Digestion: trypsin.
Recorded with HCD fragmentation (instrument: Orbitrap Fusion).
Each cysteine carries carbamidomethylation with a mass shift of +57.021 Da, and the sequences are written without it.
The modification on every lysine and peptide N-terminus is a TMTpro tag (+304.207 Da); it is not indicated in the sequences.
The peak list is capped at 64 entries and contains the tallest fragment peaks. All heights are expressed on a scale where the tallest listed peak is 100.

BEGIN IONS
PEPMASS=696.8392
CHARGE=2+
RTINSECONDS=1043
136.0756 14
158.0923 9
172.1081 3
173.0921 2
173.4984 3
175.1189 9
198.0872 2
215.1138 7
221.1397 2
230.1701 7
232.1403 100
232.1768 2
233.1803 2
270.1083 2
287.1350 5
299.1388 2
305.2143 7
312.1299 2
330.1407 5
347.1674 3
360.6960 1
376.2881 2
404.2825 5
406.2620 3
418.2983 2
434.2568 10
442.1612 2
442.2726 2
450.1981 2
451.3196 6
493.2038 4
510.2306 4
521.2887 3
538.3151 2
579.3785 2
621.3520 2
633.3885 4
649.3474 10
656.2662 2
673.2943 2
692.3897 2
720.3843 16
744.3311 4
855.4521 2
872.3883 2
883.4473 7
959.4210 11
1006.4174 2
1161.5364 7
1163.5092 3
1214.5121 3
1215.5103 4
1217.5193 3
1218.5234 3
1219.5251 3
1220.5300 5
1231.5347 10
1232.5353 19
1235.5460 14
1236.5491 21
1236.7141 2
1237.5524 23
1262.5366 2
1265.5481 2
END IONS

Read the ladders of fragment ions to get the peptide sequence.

Precursor m/z = 696.8392, charge = 2+, neutral mass = 1391.664 Da.

y series read C-terminus first; origin at water plus a proton (19.018):
y1 175.1189: +156.1011 = R
y2 232.1403: +57.0214 = G
y3 347.1674: +115.0271 = D
y4 510.2306: +163.0632 = Y
y5 673.2943: +163.0637 = Y
y6 744.3311: +71.0368 = A
y7 872.3883: +128.0572 = Q
y8 959.4210: +87.0327 = S
Difference between MH+ and the last y ion: 433.25 = E with the terminal +304.21

With a proton (1.007) as the starting point, the b ladder from the N-terminus reads:
b1 434.2568: +433.2495 = E with the terminal +304.21
b2 521.2887: +87.0319 = S
b3 649.3474: +128.0587 = Q
b4 720.3843: +71.0369 = A
b5 883.4473: +163.0630 = Y
b7 1161.5364: +278.0891 = maybe D + Y, or F + M, or M + M(+15.99); order not shown
Gap from the last b ion to MH+ - H2O: 213.12 = maybe G + R, or N + V; order not shown

The spectrum is assigned to ESQAYYDGR, calculated mass 1391.664 Da.

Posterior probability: 0.99
Ion assignments: {"232.14": "y2", "720.38": "b4", "136.08": "Y immonium", "959.42": "y8", "434.26": "b1", "649.35": "b3", "175.12": "y1", "158.09": "y1-NH3", "883.45": "b5", "305.21": "whole tag", "215.11": "y2-NH3", "1161.54": "b7", "287.14": "int(SQA)", "330.14": "y3-NH3", "510.23": "y4", "744.33": "y6", "493.20": "y4-NH3", "347.17": "y3", "521.29": "b2", "406.26": "a1", "692.39": "a4", "855.45": "a5", "673.29": "y5", "621.35": "a3", "450.20": "int(SQAY)", "442.16": "int(YYD)", "872.39": "y7", "656.27": "y5-NH3"}